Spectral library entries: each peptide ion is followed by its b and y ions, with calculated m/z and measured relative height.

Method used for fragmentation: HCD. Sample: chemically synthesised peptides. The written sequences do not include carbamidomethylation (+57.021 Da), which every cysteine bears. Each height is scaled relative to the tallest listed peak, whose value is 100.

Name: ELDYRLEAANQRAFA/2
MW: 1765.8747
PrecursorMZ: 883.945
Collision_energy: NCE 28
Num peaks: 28
237.1234 2 y2
243.1339 1 b2
308.1605 1 y3
358.1609 1 b3
464.2616 1 y4
521.2242 1 b4
531.2667 1 b9(2+)
592.3202 1 y5
623.8362 1 y11(2+)
652.3175 1 b11(2+)
677.3253 2 b5
705.3679 100 y12(2+)
706.3631 1 y6
730.3680 6 b12(2+)
762.8813 3 y13(2+)
765.8866 1 b13(2+)
777.4002 2 y7
790.4094 1 b6
819.4233 8 y14(2+)
839.4208 3 b14(2+)
848.4373 13 y8
919.4520 3 b7
977.4799 2 y9
990.4891 1 b8
1061.5262 1 b9
1090.5640 2 y10
1175.5691 1 b10
1303.6277 1 b11

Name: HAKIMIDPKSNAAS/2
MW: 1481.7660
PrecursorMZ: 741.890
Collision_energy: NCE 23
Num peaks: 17
106.0499 4 y1
177.0870 15 y2
209.1033 31 b2
337.1983 16 b3
450.2823 18 b4
577.2940 10 y6
637.8423 11 y12(2+)
673.3608 11 y13(2+)
674.3468 100 y7
689.3690 78 b13(2+)
694.4069 8 b6
789.3737 10 y8
809.4338 89 b7
902.4578 7 y9
1033.4983 36 y10
1146.5823 17 y11
1274.6772 10 y12

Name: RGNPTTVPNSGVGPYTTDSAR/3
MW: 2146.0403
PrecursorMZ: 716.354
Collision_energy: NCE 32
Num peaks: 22
175.1190 17 y1
246.1561 16 y2
333.1881 17 y3
448.2150 6 y4
455.7169 21 y8(2+)
484.2276 21 y9(2+)
549.2627 21 y5
627.3209 21 b6
650.3104 39 y6
711.3364 18 y14(2+)
726.3893 95 b7
813.3737 20 y7
910.4265 49 y8
937.4850 10 b9
967.4479 100 y9
967.4661 100 y19(2+)
1066.5164 9 y10
1081.5385 38 b11
1180.6069 13 b12
1210.5698 9 y12
1237.6284 7 b13
1421.6655 12 y14

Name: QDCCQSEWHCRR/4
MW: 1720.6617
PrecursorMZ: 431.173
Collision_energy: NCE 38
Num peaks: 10
175.1190 83 y1
244.0928 22 b2
246.1290 13 y3(2+)
314.6584 41 y4(2+)
404.1234 32 b3
407.6981 88 y5(2+)
472.2194 48 y6(2+)
515.7354 100 y7(2+)
579.7647 17 y8(2+)
659.7800 7 y9(2+)

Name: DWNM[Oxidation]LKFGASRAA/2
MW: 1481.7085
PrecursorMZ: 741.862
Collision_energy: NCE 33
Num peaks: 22
161.0921 2 y2
302.1135 37 b2
317.1932 4 y3
404.2252 15 y4
404.2272 15 y8(2+)
416.1565 31 b3
460.7693 2 y9(2+)
475.2623 7 y5
532.2838 54 y6
534.2869 8 y10(2+)
563.1918 19 b4
591.3084 17 y11(2+)
661.8192 3 b11(2+)
676.2759 2 b5
679.3522 100 y7
684.3481 11 y12(2+)
697.3377 1 b12(2+)
807.4471 60 y8
920.5312 27 y9
951.4393 1 b7
1067.5667 3 y10
1181.6095 2 y11

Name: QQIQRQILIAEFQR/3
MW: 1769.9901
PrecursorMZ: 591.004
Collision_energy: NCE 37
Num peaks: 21
175.1190 23 y1
257.1244 7 b2
303.1775 5 y2
327.6877 9 b5(2+)
370.2085 2 b3
391.7170 9 b6(2+)
448.2591 3 b7(2+)
450.2459 32 y3
579.2885 30 y4
650.3256 100 y5
654.3682 11 b5
701.4017 19 y11(2+)
757.9437 49 y12(2+)
763.4097 85 y6
782.4268 9 b6
821.9730 10 y13(2+)
876.4938 40 y7
895.5108 6 b7
989.5778 6 y8
1008.5949 4 b8
1117.6365 4 y9

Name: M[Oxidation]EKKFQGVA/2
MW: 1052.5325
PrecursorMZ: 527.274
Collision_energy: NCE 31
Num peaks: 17
189.1234 43 y2
246.1448 6 y3
277.0853 46 b2
374.2034 10 y4
389.2345 15 y7(2+)
404.7047 13 b6(2+)
405.1802 12 b3
433.2155 34 b7(2+)
453.7558 8 y8(2+)
482.7497 100 b8(2+)
533.2752 19 b4
649.3668 52 y6
680.3436 21 b5
777.4617 61 y7
808.4022 41 b6
865.4236 28 b7
906.5043 13 y8

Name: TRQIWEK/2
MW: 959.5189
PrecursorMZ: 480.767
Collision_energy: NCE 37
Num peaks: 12
147.1128 57 y1
276.1554 17 y2
343.1927 9 b5(2+)
386.2146 45 b3
407.7140 3 b6(2+)
430.2429 2 y6(2+)
462.2347 11 y3
499.2987 100 b4
575.3188 2 y4
685.3780 73 b5
703.3774 4 y5
814.4206 39 b6

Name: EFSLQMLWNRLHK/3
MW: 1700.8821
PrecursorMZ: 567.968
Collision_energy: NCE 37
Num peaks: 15
147.1128 50 y1
277.1183 13 b2
284.1717 33 y2
427.2432 26 y6(2+)
483.7852 30 y7(2+)
549.3055 53 y8(2+)
553.3569 12 y4
613.3348 50 y9(2+)
667.3998 57 y5
669.8768 16 y10(2+)
713.3928 50 y11(2+)
853.4791 100 y6
966.5632 73 y7
1097.6036 52 y8
1225.6622 6 y9

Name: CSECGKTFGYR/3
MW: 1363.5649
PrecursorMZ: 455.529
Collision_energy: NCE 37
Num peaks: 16
175.1190 34 y1
248.0699 9 b2
271.6397 1 y4(2+)
338.1823 7 y2
377.1125 10 b3
386.2110 2 y6(2+)
395.2037 65 y3
414.7218 2 y7(2+)
494.7371 31 y8(2+)
542.2722 82 y4
559.2584 2 y9(2+)
602.7744 6 y10(2+)
643.3198 100 y5
771.4148 16 y6
828.4363 41 y7
988.4669 16 y8